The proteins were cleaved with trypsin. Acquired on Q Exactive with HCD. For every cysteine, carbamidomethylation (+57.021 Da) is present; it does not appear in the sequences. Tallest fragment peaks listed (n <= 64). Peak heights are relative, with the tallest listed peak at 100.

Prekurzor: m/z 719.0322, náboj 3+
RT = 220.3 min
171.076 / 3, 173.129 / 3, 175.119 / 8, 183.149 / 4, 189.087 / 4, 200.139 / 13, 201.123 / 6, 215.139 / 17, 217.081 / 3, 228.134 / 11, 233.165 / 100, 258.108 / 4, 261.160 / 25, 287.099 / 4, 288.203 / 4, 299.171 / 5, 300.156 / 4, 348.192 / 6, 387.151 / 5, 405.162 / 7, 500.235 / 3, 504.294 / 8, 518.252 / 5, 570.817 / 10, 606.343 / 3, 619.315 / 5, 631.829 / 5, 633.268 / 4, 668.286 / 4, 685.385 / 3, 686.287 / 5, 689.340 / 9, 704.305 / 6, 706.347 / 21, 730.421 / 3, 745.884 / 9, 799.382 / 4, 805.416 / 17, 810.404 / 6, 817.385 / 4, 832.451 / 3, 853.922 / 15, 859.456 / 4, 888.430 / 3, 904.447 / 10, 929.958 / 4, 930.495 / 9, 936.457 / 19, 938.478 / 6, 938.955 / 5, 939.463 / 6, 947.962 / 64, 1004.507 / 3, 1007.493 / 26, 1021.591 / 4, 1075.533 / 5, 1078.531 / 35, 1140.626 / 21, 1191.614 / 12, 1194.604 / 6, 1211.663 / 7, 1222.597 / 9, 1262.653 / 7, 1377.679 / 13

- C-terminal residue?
  Arginine (R)

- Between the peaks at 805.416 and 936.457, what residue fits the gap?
  The two peaks differ by 131.041; this matches methionine (M), residue mass 131.040.

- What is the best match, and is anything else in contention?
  {"FISTSEIDALAAMVSDSNKR": "very likely, 90%"}

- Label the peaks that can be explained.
  m/z 175.119: y1+
m/z 504.294: y4+
m/z 619.315: y5+
m/z 706.347: y6+
m/z 805.416: y7+
m/z 936.457: y8+
m/z 1007.493: y9+
m/z 1078.531: y10+
m/z 1191.614: y11+
m/z 1262.653: y12+
m/z 631.829: y12++
m/z 1377.679: y13+
m/z 689.340: y13++
m/z 745.884: y14++
m/z 810.404: y15++
m/z 853.922: y16++
m/z 904.447: y17++
m/z 947.962: y18++
m/z 1004.507: y19++
m/z 261.160: b2+
m/z 348.192: b3+
m/z 938.955: y18-H2O++
m/z 233.165: a2+
m/z 171.076: ST-H2O internal
m/z 173.129: IS-CO internal
m/z 189.087: ST internal
m/z 201.123: IS internal
m/z 217.081: SE internal
m/z 300.156: IDA internal
m/z 405.162: STSE internal
m/z 939.463: y18-H2O++ 13C